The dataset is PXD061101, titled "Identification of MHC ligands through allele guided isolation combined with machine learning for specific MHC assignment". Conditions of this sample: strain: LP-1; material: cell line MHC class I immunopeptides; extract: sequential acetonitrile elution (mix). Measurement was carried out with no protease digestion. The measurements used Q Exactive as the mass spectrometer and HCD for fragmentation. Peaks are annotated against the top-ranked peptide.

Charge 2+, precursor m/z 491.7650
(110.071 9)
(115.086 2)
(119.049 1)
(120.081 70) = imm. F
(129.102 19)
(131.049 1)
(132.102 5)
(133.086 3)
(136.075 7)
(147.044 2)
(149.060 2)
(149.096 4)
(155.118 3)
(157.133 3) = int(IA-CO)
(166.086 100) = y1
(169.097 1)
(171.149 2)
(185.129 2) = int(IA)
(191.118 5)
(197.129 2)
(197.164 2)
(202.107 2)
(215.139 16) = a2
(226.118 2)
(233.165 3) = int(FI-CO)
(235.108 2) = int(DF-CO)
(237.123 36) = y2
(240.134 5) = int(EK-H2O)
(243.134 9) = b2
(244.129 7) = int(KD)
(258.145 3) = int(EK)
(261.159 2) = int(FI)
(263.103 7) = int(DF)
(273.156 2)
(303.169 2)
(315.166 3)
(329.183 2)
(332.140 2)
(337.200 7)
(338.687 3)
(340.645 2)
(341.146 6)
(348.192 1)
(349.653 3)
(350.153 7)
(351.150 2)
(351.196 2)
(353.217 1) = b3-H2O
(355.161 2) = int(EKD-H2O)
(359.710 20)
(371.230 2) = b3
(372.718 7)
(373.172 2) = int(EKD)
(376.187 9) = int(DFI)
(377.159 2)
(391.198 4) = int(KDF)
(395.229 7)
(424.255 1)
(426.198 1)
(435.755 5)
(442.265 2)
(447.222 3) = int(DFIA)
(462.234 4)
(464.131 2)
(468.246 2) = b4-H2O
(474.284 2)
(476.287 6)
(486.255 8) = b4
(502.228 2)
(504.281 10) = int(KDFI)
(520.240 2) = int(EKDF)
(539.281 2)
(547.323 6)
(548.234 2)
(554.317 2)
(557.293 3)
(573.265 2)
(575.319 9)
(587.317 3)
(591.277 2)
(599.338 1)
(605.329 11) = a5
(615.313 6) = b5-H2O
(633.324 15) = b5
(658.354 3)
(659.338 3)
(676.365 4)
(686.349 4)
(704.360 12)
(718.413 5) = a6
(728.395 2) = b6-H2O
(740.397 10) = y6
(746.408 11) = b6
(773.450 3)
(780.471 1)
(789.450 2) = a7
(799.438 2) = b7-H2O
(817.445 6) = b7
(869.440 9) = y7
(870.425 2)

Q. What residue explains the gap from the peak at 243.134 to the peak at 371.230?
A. The match is lysine (K): gap 128.096, residue mass 128.095.

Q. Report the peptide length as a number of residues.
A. Its length is 8 residues.

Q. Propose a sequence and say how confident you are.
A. IEKDFIAF, probability 99%